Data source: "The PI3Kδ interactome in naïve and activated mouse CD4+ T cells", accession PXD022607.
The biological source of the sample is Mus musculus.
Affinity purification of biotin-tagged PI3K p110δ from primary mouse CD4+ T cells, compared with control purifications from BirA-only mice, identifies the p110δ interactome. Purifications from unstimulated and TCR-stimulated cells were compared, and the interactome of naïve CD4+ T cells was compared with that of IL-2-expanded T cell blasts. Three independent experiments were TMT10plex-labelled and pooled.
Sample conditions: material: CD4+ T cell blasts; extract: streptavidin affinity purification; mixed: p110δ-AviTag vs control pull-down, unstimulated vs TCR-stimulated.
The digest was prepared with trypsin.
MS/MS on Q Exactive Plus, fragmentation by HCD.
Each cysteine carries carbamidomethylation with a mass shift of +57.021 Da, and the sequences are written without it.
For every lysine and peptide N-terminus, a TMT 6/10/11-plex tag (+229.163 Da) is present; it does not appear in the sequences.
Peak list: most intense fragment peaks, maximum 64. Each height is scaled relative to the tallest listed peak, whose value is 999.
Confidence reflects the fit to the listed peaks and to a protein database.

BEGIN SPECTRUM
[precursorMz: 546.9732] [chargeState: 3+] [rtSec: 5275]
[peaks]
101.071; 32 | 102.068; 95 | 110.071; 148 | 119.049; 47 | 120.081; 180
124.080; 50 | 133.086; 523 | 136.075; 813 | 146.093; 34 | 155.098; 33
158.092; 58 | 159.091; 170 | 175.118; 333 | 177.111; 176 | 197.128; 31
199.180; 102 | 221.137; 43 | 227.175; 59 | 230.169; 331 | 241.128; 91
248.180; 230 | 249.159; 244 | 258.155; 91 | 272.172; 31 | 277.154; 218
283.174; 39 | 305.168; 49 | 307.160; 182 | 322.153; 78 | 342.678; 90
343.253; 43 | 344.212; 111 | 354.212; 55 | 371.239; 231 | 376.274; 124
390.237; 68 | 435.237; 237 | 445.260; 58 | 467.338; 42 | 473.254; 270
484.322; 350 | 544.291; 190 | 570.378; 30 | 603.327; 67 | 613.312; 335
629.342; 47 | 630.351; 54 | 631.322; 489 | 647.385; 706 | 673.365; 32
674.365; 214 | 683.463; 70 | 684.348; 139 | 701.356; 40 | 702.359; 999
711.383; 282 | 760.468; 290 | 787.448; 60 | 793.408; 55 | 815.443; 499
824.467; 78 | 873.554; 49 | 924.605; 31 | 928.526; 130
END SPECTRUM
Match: NEASALLYLLM[Oxidation]R [0.99]
PTMs: oxidation on M11
Chemical formula: C70[13C]4H124N17[15N]O21S
Matched intensity: 74%
Protein: Dedicator of cytokinesis protein 11 (Dock11, A2AF47)
Observed mass: 1637.898 Da
Ion assignments:
136.075: Y immonium
158.092: y1-NH3+
175.118: y1+
199.180: int. LL-CO
227.175: int. LL
230.169: whole tag
249.159: int. LY-CO
258.155: y2-CH4SO+
277.154: int. LY
322.153: y2+
344.212: b1+
371.239: y3-CH4SO+
390.237: int. LLY
435.237: y3+
445.260: a2+
473.254: b2+
484.322: y4-CH4SO+
544.291: b3+
603.327: a4+
613.312: b4-H2O+
631.322: b4+
647.385: y5-CH4SO+
674.365: a5+
684.348: b5-H2O+
702.359: b5+
711.383: y5+
760.468: y6-CH4SO+
787.448: a6+
815.443: b6+
824.467: y6+
873.554: y7-CH4SO+
928.526: b7+